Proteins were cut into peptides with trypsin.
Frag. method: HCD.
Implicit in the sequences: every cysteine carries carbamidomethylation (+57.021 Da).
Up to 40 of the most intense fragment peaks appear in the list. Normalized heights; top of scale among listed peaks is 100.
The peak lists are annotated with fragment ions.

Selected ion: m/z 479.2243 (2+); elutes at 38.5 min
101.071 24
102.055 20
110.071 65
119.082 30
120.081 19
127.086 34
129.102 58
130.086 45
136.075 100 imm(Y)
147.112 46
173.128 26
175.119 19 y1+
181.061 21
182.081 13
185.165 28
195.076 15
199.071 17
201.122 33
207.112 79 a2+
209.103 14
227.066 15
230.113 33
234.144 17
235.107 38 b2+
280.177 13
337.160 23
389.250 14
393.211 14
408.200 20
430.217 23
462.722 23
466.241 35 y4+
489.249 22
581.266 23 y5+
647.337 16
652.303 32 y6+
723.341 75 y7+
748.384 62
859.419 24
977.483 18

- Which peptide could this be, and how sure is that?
  AYAADGYAR, probability 0.99

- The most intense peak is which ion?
  The ion imm(Y) gives the peak at m/z 136.075; it corresponds to the immonium ion of tyrosine.

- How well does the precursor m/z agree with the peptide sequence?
  That is an error of -1.2 ppm, since the calculated m/z is 479.2249.

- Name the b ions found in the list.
  b2.